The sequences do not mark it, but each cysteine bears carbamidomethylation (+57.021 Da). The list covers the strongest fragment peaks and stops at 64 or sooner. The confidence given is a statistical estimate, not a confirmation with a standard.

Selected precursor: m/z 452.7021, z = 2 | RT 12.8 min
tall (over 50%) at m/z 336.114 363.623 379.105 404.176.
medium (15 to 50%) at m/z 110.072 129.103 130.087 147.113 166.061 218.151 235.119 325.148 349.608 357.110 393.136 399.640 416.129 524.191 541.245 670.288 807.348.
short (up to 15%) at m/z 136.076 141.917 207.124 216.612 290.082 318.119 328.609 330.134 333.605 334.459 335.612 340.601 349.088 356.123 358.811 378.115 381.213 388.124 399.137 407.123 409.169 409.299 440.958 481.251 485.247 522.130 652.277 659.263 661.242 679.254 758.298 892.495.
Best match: PHECYAK
Confidence in the match: almost certain
Close rivals: none in contention
Modifications: only the fixed ones
Elemental formula: C39H57N11O12S
Explained intensity: 40%
Observed mass: 903.390 Da
Order not shown by the fragments: none
Fragment matches: imm H 110.072, y1-H2O 129.103, y1-NH3 130.087, imm Y 136.076, y1 147.113, a2 207.124, y2 218.151, b2 235.119, y3 381.213, y6++ 404.176, b4 524.191, y4 541.245, y5-H2O 652.277, y5 670.288, b6 758.298, y6 807.348

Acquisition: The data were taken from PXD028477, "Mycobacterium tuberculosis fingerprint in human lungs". Species in the dataset: Homo sapiens and Mycobacterium tuberculosis H37Rv. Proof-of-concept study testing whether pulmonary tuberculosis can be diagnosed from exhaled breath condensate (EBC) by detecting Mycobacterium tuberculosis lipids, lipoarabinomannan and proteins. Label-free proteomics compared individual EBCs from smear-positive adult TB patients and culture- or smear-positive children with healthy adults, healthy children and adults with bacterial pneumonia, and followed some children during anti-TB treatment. Recorded for this sample: material: exhaled breath condensate; extract: total protein, trypsin digest. The digesting enzyme was trypsin. The experiment used Q Exactive HF-X as its mass spectrometer.